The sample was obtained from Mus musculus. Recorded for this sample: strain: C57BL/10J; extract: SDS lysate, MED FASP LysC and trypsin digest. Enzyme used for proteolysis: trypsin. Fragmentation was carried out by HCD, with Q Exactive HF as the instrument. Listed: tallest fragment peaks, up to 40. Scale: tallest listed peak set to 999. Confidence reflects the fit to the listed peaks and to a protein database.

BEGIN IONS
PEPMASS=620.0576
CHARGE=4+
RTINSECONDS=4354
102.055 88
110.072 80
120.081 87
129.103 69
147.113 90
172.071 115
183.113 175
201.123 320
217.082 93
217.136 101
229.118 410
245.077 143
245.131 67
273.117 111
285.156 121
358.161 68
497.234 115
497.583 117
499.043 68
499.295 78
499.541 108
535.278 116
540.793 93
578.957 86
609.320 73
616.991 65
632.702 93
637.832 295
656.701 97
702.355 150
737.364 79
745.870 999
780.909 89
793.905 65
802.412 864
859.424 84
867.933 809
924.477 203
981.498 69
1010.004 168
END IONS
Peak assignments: 102.06 is immonium E, 110.07 is immonium H, 120.08 is immonium F, 172.07 is internal-GN, 201.12 is a2, 217.08 is internal-SE, 217.14 is internal-LM-CO, 229.12 is b2, 245.08 is internal-DE, 245.13 is internal-LM, 273.12 is internal-TGN, 285.16 is internal-GNL, 358.16 is b3, 497.58 is y13^3+, 535.28 is y14^3+, 540.79 is y9^2+, 578.96 is y15^3+, 609.32 is y10^2+, 637.83 is y11^2+, 702.36 is y12^2+, 737.36 is y13-NH3^2+, 745.87 is y13^2+, 793.91 is y14-NH3^2+, 802.41 is y14^2+, 859.42 is y15-NH3^2+, 867.93 is y15^2+, 924.48 is y16^2+, 981.50 is y17^2+, 1010.00 is y18^2+
Interpretation: LDETGNLMISEGHFASETIRTR
How sure: 99%
Modifications: none; Elemental formula: C104H169N31O37S; Mass error: -0.1 ppm; Matched intensity: 85%; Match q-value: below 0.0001; Organism: Mus musculus